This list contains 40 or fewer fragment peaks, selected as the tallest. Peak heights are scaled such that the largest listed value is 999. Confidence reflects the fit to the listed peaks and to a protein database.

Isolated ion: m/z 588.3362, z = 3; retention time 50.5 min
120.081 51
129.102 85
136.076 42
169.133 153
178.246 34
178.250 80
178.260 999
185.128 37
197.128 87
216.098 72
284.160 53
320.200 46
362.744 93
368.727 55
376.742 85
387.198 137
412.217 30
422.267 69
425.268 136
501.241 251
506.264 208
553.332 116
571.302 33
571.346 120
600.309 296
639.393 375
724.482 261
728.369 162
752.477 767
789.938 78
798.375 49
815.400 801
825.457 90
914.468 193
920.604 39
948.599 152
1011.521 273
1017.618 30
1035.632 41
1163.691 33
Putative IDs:
  IAARLNIPVSQVNPRD	99%
Molecular formula: C76H131N25O23 | Theoretical neutral mass: 1761.9850 Da | Precursor error: +1.0 ppm | Intensity explained: 74% | Bonds covered: 10 of 15 | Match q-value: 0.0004 | Observed mass: 1761.987 Da
Ions assigned:
  169.13 int. PV-CO
  185.13 b2
  197.13 int. PV
  216.10 int. SQ
  284.16 int. PVS
  320.20 b6 2+
  376.74 b7 2+
  387.20 y3
  412.22 int. PVSQ
  425.27 b8 2+
  501.24 y4
  506.26 y9 2+
  600.31 y5
  639.39 b6
  724.48 a7
  728.37 y6
  752.48 b7
  789.94 y14 2+
  798.38 y7-NH3
  815.40 y7
  825.46 y15 2+
  914.47 y8
  920.60 a9
  948.60 b9
  1011.52 y9
  1017.62 b10-H2O
  1035.63 b10
  1163.69 b11

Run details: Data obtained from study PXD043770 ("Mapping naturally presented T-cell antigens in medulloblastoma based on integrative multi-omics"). Origin (species): Homo sapiens. Recorded for this sample: material: brain tumor tissue; clinical group: medulloblastoma; extract: HLA class II immunoprecipitation (Tü39 and L243). The workflow contained no protease digestion step. The mass spectrometer used was Orbitrap Fusion Lumos, with HCD as the fragmentation method.